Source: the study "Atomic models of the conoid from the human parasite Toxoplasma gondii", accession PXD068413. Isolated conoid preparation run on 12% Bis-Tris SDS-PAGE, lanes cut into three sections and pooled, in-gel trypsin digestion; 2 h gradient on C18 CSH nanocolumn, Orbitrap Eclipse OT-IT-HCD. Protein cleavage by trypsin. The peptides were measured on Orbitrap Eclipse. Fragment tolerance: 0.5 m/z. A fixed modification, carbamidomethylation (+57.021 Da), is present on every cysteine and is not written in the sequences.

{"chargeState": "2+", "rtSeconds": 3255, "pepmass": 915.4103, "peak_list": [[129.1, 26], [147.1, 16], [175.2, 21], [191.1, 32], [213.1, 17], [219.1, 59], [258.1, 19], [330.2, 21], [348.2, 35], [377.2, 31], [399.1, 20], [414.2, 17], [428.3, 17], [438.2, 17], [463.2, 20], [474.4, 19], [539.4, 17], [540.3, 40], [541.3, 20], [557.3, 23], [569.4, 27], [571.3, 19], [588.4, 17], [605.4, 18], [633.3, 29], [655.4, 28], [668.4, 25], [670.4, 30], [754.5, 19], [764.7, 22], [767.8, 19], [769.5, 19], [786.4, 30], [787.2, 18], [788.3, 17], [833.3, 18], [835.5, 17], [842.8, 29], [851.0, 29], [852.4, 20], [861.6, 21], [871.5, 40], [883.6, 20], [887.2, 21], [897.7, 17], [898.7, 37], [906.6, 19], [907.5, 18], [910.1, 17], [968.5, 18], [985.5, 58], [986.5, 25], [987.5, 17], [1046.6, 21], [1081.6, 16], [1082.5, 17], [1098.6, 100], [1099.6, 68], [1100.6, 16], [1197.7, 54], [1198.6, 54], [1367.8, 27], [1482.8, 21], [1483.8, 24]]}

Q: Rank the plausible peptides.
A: M[Oxidation]AEDGLVLNSEDYTEK
Reliability: 99%
Could also be: none

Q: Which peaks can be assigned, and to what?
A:
y1-H2O	129.1
y1	147.1
a2	191.1
b2	219.1
y2-H2O	258.1
b3-H2O	330.2
b3	348.2
y3	377.2
b4	463.2
y4	540.3
a6	605.4
b6	633.3
y5	655.4
y7	871.5
precursor-H2O++	906.6
y8-NH3	968.5
y8	985.5
y8 iso1	986.5
b10	1046.6
y9-NH3	1081.6
y9	1098.6
y9 iso1	1099.6
y10	1197.7
y12	1367.8
y13	1482.8
y13 iso1	1483.8

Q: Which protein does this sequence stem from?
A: ClpB, putative (TGME49_275690, S8FDW1), residues 138 to 153.